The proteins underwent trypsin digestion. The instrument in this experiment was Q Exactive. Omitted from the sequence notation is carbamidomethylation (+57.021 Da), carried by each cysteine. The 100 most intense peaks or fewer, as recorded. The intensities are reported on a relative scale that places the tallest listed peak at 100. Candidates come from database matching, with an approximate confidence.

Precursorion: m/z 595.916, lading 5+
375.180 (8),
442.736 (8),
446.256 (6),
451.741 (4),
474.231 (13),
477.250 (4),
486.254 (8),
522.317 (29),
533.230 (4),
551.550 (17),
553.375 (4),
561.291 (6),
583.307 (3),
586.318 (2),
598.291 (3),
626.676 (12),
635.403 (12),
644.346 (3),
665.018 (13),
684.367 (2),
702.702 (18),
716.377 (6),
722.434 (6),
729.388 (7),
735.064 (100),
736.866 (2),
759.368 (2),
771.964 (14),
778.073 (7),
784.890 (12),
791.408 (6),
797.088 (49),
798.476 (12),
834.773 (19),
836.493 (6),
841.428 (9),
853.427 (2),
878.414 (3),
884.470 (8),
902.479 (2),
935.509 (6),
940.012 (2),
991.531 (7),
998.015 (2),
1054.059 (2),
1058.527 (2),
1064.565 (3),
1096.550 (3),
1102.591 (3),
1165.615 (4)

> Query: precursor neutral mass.
Applying (m/z − 1.00728) × 5 yields 2974.544 Da.

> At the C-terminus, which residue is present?
Arginine (R).

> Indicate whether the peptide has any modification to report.
Yes, the peptide has oxidation on M2.

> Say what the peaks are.
522.32 y4
635.40 y5 +L
798.48 y6 +Y
935.51 y7 +H
1064.57 y8 +E
1165.62 y9 +T
583.31 y9++
626.68 y15+++
665.02 y16+++ +D
702.70 y17+++ +I
735.06 y18+++ +P
778.07 y19+++ +E
797.09 y20+++ +G
834.77 y21+++ +L
474.23 b4
644.35 b6 +LG
853.43 b8-NH3

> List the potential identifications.
1. IM(+15.99)NVLGEPIDERGEIKTEHYLPIHR (99%)

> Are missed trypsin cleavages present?
2, namely after R12 and K16.

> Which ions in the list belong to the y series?
y4, y5, y6, y7, y8, y9, y15, y16, y17, y18, y19, y20 and y21.